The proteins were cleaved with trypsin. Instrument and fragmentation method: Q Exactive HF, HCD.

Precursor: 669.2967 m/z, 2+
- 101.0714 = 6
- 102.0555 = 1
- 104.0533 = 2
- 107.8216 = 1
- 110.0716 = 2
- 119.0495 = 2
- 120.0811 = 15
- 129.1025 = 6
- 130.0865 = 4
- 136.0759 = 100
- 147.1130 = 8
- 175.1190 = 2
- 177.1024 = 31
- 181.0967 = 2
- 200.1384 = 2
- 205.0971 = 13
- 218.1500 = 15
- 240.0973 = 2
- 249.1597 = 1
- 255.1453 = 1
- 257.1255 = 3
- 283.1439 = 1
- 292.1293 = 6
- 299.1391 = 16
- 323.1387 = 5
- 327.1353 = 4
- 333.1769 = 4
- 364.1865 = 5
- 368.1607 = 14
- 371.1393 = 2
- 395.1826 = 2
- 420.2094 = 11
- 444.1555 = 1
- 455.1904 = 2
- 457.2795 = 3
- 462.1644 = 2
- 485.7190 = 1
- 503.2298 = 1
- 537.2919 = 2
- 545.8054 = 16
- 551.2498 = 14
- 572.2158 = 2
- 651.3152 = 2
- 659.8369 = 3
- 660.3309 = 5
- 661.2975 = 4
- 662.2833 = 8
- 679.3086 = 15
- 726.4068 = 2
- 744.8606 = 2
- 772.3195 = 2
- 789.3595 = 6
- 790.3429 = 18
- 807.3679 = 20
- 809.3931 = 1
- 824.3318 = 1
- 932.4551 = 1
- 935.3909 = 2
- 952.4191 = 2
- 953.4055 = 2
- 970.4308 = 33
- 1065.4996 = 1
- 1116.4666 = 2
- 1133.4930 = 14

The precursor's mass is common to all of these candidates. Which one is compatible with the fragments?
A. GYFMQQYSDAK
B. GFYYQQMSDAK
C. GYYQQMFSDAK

Final answer: B, GFYYQQMSDAK.

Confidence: near certain
Peak annotations:
147.1130  y1
218.1500  y2
333.1769  y3
420.2094  y4
551.2498  y5
679.3086  y6
807.3679  y7
970.4308  y8
485.7190  y8^2
1133.4930  y9
205.0971  b2
368.1607  b3
129.1025  y1-H2O
130.0865  y1-NH3
200.1384  y2-H2O
661.2975  y6-H2O
662.2833  y6-NH3
789.3595  y7-H2O
790.3429  y7-NH3
395.1826  y7-H2O^2
952.4191  y8-H2O
953.4055  y8-NH3
1116.4666  y9-NH3
177.1024  a2
257.1255  int. QQ
292.1293  int. YQ
299.1391  int. YY-CO
327.1353  int. YY
455.1904  int. YYQ
462.1644  int. QMSD
101.0714  immonium Q
104.0533  immonium M
120.0811  immonium F
136.0759  immonium Y